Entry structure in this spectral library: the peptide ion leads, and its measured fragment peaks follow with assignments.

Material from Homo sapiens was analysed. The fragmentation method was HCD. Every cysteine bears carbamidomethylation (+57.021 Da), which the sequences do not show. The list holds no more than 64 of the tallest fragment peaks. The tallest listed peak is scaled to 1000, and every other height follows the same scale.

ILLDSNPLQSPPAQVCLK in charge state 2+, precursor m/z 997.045
- 136.08 [61]
- 183.11 [41]
- 183.15 [35] "int PL-CO"
- 199.18 [218] "a2"
- 211.14 [70] "int PL"
- 227.18 [348] "b2"
- 229.12 [51] "int LD"
- 260.20 [38] "y2"
- 279.17 [65]
- 297.16 [57] "int PAQ"
- 316.15 [39] "int LDS"
- 325.19 [30] "int NPL"
- 339.20 [117] "int PLQ"
- 342.20 [67] "int LLD"
- 383.23 [36]
- 394.21 [127] "int PPAQ"
- 408.22 [45]
- 411.22 [48]
- 412.18 [62]
- 414.16 [44] "int DSNP"
- 420.23 [240] "y3"
- 426.23 [58] "int PLQS"
- 430.19 [124] "int LDSN"
- 455.29 [94] "b4"
- 465.28 [46]
- 493.28 [111] "int PPAQV"
- 510.22 [29]
- 519.30 [110] "y4"
- 526.25 [37]
- 542.32 [49] "b5"
- 543.28 [76]
- 580.31 [84]
- 593.33 [53]
- 597.62 [29]
- 611.34 [54]
- 621.32 [39]
- 623.30 [37]
- 639.33 [29] "b6-NH3"
- 640.33 [38]
- 647.35 [81] "y5"
- 653.31 [57] "int PPAQVC"
- 656.36 [74] "b6"
- 669.36 [62] "y12++"
- 718.38 [49] "y6"
- 738.39 [50]
- 753.41 [49] "b7"
- 766.39 [63]
- 815.44 [204] "y7"
- 819.43 [68]
- 912.50 [1000] "y8"
- 912.57 [45]
- 920.89 [39]
- 982.51 [28] "y9-NH3"
- 999.53 [448] "y9"
- 1092.54 [39]
- 1110.56 [129] "y10-NH3"
- 1127.58 [117] "y10"
- 1240.65 [42]
- 1320.67 [30]
- 1337.72 [356] "y12"
- 1477.44 [37]
- 1768.52 [42]
- 1846.41 [39]
- 1979.19 [28]
Estimated confidence: 0.99

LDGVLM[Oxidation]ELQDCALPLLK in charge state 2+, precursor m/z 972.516
- 129.10 [95] "y1-H2O"
- 130.09 [35] "y1-NH3"
- 147.11 [85] "y1"
- 180.10 [55]
- 183.15 [94] "int LP-CO"
- 187.71 [33]
- 201.12 [40] "a2"
- 206.43 [43]
- 211.14 [180] "int LP"
- 229.12 [107] "b2"
- 232.08 [32] "int CA"
- 260.20 [236] "y2"
- 261.13 [97] "int LM[Oxidation]"
- 272.12 [154] "int DGV"
- 277.08 [78] "int M[Oxidation]E"
- 286.14 [437] "b3"
- 324.23 [120] "int LPL"
- 339.20 [171]
- 340.19 [42]
- 347.10 [42] "int DCA"
- 357.21 [243] "a4"
- 371.19 [48] "int ELQ"
- 373.28 [45] "y3"
- 385.21 [199] "b4"
- 390.17 [216] "int LM[Oxidation]E"
- 433.17 [32]
- 451.97 [45]
- 453.27 [31]
- 460.18 [31] "int DCAL"
- 470.30 [43]
- 470.33 [1000] "y4"
- 475.16 [49] "int QDCA"
- 503.25 [44] "int LM[Oxidation]EL"
- 532.24 [31]
- 569.00 [35]
- 569.94 [33]
- 579.89 [34]
- 583.42 [91] "y5"
- 588.24 [62]
- 654.45 [60] "y6"
- 701.33 [32]
- 745.45 [31]
- 748.41 [33]
- 797.55 [34]
- 814.47 [87]
- 823.46 [46]
- 830.37 [35]
- 837.39 [31]
- 929.50 [71] "y8"
- 977.40 [47]
- 1040.52 [56]
- 1057.57 [158] "y9"
- 1078.06 [44]
- 1170.65 [107] "y10"
- 1299.70 [157] "y11"
- 1382.70 [98]
- 1446.70 [46]
- 1478.76 [32]
- 1486.08 [32]
- 1495.78 [72]
- 1552.43 [37]
- 1559.79 [51]
- 1752.22 [34]
- 1896.81 [41]
Estimated confidence: 0.99

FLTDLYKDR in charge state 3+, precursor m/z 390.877
- 84.04 [22]
- 84.08 [33] "imm. K-NH3"
- 86.10 [544] "imm. L/I"
- 91.05 [10]
- 93.06 [18]
- 103.05 [39]
- 105.05 [12]
- 110.07 [26]
- 120.08 [1000] "imm. F"
- 129.10 [58]
- 136.08 [78] "imm. Y"
- 142.12 [26]
- 147.11 [17]
- 149.02 [19]
- 171.08 [46]
- 173.13 [12]
- 175.12 [159] "y1"
- 187.14 [52] "int LT-CO"
- 189.09 [44] "int TD-CO"
- 193.14 [27]
- 195.09 [11]
- 197.13 [20] "int LT-H2O"
- 199.18 [18]
- 201.12 [70] "int DL-CO"
- 215.14 [22] "int LT"
- 217.08 [71] "int TD"
- 229.12 [28] "int DL"
- 233.16 [174] "a2"
- 249.16 [23]
- 290.14 [37] "y2"
- 312.15 [10] "int LTD-H2O"
- 330.17 [54] "int LTD"
- 347.70 [72] "y5++"
- 360.21 [19]
- 392.74 [10]
- 405.21 [59] "y6++"
- 418.24 [121] "y3"
- 446.73 [28] "y7-H2O++"
- 455.73 [164] "y7++"
- 503.27 [19] "y8-H2O++"
- 512.28 [48] "y8++"
- 581.30 [177] "y4"
- 694.39 [99] "y5"
- 719.40 [39]
- 809.41 [79] "y6"
- 910.46 [23] "y7"
Estimated confidence: 0.99